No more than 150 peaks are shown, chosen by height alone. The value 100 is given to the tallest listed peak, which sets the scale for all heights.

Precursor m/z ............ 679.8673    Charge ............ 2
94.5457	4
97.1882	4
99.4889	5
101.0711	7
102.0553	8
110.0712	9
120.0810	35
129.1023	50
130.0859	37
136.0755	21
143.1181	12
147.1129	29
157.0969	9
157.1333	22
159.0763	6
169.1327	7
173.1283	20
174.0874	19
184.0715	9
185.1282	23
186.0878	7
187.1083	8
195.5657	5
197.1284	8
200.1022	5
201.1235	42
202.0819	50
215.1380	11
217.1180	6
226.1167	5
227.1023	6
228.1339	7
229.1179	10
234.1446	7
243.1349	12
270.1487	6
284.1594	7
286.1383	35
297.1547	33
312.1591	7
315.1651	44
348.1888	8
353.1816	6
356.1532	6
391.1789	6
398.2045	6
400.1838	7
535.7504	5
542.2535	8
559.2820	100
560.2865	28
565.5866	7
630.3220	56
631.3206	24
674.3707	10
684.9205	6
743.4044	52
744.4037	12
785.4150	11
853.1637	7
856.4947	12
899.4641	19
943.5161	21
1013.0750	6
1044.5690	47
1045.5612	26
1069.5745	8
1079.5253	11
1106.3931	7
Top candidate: NSITSILAPNGSGK - 99%
Modified residues: none
Chemical formula: C57H99N17O21
Mass error: -0.1 ppm
Cleavages seen: 9 of 13
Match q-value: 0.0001
From protein: Probable iron chelatin transport ATP-binding protein HP_0888 (HP_0888, O05732)
Location: 28-41
Order taken from the database: N1-S2, P9-N10, G11-G13
Ions assigned: 559.2820 [y6] | 630.3220 [y7] | 743.4044 [y8] | 129.1023 [y1-H2O] | 202.0819 [b2] | 1044.5690 [y11] | 315.1651 [b3] | 201.1235 [internal SI] | 130.0859 [y1-NH3] | 297.1547 [b3-H2O] | 147.1129 [y1] | 560.2865 [y6 isotope] | 631.3206 [y7 isotope] | 185.1282 [internal LA] | 157.1333 [internal LA-CO] | 943.5161 [y10] | 173.1283 [internal SI-CO] | 174.0874 [a2] | 744.4037 [y8 isotope] | 856.4947 [y9] | 215.1380 [internal IT] | 184.0715 [b2-H2O] | 348.1888 [y4] | 542.2535 [y6-NH3] | 187.1083 [y2-NH3] | 197.1284 [internal IT-H2O] | 398.2045 [b4-H2O]

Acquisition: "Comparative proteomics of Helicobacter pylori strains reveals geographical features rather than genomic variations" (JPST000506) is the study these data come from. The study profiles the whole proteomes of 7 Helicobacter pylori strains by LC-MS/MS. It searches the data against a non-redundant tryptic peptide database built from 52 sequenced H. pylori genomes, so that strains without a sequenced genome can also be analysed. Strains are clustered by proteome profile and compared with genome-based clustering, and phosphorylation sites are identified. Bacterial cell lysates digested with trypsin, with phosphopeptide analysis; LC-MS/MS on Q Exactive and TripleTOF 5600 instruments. Sample details: organism: Helicobacter pylori. Protein digestion was performed with trypsin.